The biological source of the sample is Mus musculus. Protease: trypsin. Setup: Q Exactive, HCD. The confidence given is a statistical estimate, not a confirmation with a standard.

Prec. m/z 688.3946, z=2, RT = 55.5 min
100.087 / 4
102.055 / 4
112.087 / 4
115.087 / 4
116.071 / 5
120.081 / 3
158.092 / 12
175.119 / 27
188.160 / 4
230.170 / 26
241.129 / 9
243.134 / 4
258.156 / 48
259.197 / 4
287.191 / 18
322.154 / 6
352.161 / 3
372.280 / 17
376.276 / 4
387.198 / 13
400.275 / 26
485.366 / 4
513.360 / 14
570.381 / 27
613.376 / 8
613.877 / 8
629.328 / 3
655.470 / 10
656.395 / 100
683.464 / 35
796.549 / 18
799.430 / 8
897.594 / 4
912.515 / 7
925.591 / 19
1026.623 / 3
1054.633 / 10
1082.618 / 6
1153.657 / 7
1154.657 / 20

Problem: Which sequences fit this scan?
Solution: (tmt)-GLLGLLEEM(ox)R, confident

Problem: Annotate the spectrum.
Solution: 175.119: y(1), 322.154: y(2), 287.191: b(1), 400.275: b(2), 513.360: b(3), 570.381: b(4), 683.464: b(5), 796.549: b(6), 925.591: b(7), 1054.633: b(8), 158.092: y(1)-NH3, 258.156: y(2)-CH4SO, 387.198: y(3)-CH4SO, 629.328: y(5)-CH4SO, 799.430: y(7)-CH4SO, 912.515: y(8)-CH4SO, 259.197: a(1), 372.280: a(2), 485.366: a(3), 655.470: a(5), 897.594: a(7), 656.395: parent-CH4SO++, 243.134: internal-LE, 102.055: immonium E, 112.087: immonium R-NH3, 230.170: cleaved tag

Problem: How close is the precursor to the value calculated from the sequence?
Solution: The theoretical value, m/z 688.3945, yields a relative error of +0.2 ppm.

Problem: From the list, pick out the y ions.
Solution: y1 and y2.